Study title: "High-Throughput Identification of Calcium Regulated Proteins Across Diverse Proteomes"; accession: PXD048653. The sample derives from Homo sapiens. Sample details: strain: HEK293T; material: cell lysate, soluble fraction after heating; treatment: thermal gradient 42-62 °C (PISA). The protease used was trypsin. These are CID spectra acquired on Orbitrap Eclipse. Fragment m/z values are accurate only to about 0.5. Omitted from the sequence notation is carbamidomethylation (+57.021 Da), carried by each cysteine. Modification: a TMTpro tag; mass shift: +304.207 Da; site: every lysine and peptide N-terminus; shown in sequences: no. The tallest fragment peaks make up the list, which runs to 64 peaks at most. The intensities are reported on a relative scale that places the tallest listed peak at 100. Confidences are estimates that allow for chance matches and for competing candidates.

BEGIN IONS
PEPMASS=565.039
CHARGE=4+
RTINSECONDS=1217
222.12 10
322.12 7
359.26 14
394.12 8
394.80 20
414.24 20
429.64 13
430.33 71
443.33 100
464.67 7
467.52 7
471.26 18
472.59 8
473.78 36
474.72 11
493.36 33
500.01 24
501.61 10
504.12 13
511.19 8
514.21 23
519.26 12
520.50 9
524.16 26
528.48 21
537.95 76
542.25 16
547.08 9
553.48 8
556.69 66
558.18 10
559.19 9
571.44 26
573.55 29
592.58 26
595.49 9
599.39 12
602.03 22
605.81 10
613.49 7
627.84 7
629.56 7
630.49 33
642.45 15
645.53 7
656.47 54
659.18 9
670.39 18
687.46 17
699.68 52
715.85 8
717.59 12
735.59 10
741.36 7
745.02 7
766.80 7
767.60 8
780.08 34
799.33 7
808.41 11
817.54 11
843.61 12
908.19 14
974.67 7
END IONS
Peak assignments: 430.33 b8++; 443.33 y5; 500.01 y14++; 528.48 y15++; 537.95 b11++; 556.69 y16++; 571.44 y7; 592.58 y17++; 627.84 y18++; 630.49 b14++; 642.45 y8; 656.47 y19++; 659.18 b15++; 687.46 b16++; 699.68 y20++ or y9; 717.59 b6; 735.59 y21++ or b18-H2O++; 780.08 b19++; 808.41 b20++; 908.19 b23++
Call: GAAAAAAASGAAGGGGGGAGAGAPGGGR
Conf.: secure
Not ruled out: none in contention
Mods: only the fixed ones | Molecular formula: C84[13C]7H150N32[15N]2O33 | Explained intensity: 55% | Bond coverage: 14 of 27 | Source protein: Integrator complex subunit 3 (INTS3, Q68E01) | Residues: 8-35 | Organism: Homo sapiens | Measured neutral mass: 2256.127 Da | Order not fixed by the main ion series: G1-A6, G17-A19, G22-A23, P24-R28